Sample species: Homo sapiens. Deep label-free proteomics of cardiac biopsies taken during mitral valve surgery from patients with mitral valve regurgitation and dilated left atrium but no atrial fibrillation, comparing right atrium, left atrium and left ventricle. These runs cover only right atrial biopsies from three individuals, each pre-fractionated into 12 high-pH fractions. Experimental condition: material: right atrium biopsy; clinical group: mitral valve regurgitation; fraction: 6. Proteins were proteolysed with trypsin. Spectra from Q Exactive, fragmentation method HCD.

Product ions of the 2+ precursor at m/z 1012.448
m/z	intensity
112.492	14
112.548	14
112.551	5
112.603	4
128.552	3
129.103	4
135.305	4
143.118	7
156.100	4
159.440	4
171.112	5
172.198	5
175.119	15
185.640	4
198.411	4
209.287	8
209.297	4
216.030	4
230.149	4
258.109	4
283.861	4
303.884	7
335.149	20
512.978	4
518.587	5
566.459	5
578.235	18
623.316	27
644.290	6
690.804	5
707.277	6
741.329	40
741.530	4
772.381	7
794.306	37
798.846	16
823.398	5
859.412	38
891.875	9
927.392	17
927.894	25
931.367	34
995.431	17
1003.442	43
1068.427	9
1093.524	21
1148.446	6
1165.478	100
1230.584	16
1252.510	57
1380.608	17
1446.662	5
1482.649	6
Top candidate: GIAGEDTKSPHHSENEC(+57.02)R, 99%
Mods: carbamidomethylation on C17; Monoisotopic mass: 2022.8814 Da; Cleavages seen: 14 of 17; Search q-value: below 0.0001; From protein: A-kinase anchor protein SPHKAP (SPHKAP, Q2M3C7); Location: 837-854
Explained peaks: 175.119 -> y1; 335.149 -> y2; 578.235 -> y4; 707.277 -> y5; 794.306 -> y6; 931.367 -> y7; 1068.427 -> y8; 1165.478 -> y9; 1252.510 -> y10; 1380.608 -> y11; 690.804 -> y11(2+); 741.329 -> y12(2+); 798.846 -> y13(2+); 891.875 -> y15(2+); 927.392 -> y16(2+); 171.112 -> b2; 644.290 -> b7; 772.381 -> b8; 859.412 -> b9; 1093.524 -> b11; 1230.584 -> b12; 1446.662 -> b14; 1148.446 -> y9-NH3; 143.118 -> a2; 1003.442 -> prec-H2O(2+); 230.149 -> int(TK); 258.109 -> int(AGE); 927.894 -> y16(2+) M+1